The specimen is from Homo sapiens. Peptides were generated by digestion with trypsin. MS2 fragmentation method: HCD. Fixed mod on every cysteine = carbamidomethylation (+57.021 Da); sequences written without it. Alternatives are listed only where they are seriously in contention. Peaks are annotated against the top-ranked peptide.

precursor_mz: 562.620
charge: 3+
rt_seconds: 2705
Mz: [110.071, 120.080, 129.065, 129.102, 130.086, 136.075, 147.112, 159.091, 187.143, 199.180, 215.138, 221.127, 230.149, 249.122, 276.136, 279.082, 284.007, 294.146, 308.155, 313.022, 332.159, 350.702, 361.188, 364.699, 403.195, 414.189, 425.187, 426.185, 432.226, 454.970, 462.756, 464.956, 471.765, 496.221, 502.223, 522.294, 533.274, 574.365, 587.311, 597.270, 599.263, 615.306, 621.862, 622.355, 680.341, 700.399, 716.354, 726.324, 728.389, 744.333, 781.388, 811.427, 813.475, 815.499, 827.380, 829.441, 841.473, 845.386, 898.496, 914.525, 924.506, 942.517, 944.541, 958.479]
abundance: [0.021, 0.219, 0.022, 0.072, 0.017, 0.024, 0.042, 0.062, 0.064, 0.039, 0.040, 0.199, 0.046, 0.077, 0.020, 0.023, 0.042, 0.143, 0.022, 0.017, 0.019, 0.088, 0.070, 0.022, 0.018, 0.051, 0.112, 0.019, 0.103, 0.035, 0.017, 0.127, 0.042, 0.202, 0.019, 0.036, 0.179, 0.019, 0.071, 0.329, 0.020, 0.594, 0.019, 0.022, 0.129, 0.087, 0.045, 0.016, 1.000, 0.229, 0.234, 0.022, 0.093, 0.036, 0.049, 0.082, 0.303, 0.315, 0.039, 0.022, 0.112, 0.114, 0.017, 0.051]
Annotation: 147.11 (y1) | 294.15 (y2) | 425.19 (y3) | 496.22 (y4) | 597.27 (y5) | 744.33 (y6) | 845.39 (y7) | 958.48 (y8) | 615.31 (b5) | 308.16 (b5^2) | 728.39 (b6) | 364.70 (b6^2) | 841.47 (b7) | 942.52 (b8) | 471.77 (b8^2) | 129.10 (y1-H2O) | 130.09 (y1-NH3) | 230.15 (y2-CH4SO) | 276.14 (y2-H2O) | 361.19 (y3-CH4SO) | 432.23 (y4-CH4SO) | 533.27 (y5-CH4SO) | 680.34 (y6-CH4SO) | 726.32 (y6-H2O) | 781.39 (y7-CH4SO) | 827.38 (y7-H2O) | 414.19 (y7-H2O^2) | 924.51 (b8-H2O) | 462.76 (b8-H2O^2) | 587.31 (b10-NH3^2) | 700.40 (a6) | 813.48 (a7) | 914.53 (a8) | 187.14 (internal IT-CO) | 215.14 (internal IT) | 221.13 (internal TF-CO) | 249.12 (internal TF) | 279.08 (internal MM[+15.9949]) | 502.22 (internal DRTE) | 120.08 (imm(F))
ID: LDRTEIITFTAMM[+15.9949]K (prob. 0.98)
Theoretical neutral mass: 1684.8528 Da | Bond coverage: 9 of 13 | Organism: Homo sapiens | Measured neutral mass: 1684.838 Da | Order not shown by the fragments: L1-E5